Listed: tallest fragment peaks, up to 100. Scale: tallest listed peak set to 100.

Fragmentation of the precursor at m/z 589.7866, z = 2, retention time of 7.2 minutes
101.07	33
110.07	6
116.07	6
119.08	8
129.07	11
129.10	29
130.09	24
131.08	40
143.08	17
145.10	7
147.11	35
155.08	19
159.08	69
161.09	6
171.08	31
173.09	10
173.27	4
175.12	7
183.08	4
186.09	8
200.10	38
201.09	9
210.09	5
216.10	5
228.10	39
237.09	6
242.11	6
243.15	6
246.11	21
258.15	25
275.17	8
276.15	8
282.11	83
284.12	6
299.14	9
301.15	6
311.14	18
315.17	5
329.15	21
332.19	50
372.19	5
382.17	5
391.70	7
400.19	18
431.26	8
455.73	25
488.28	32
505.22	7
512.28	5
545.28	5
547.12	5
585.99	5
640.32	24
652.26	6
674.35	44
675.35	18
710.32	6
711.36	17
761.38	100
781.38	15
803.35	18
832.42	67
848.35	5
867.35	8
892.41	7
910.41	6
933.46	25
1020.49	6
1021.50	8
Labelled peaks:
| m/z | ion |
|---|---|
| 147.11 | y1 |
| 275.17 | y2 |
| 332.19 | y3 |
| 431.26 | y4 |
| 488.28 | y5 |
| 674.35 | y7 |
| 761.38 | y8 |
| 832.42 | y9 |
| 933.46 | y10 |
| 1020.49 | y11 |
| 159.08 | b2 |
| 246.11 | b3 |
| 505.22 | b6 |
| 129.10 | y1-H2O |
| 130.09 | y1-NH3 |
| 258.15 | y2-NH3 |
| 315.17 | y3-NH3 |
| 372.19 | y8-H2O++ |
| 228.10 | b3-H2O |
| 329.15 | b4-H2O |
| 400.19 | b5-H2O |
| 131.08 | a2 |
| 145.10 | internal TA-CO |
| 155.08 | internal TA-H2O |
| 173.09 | internal TA |
| 186.09 | internal GQ |
| 216.10 | internal ASG |
| 101.07 | immonium Q |
Assignment: TGSTASGEGVGQK (99%)
Molecular formula: C46H79N15O21; Precursor error: +1.0 ppm; Protein's organism: Chlorella vulgaris; Termini: one end was not made by the enzyme

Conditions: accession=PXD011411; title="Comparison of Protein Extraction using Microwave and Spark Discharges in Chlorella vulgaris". The sample analysed here came from Chlorella vulgaris. Cleavage enzyme: trypsin. MS instrument: Q Exactive | fragmentation: HCD.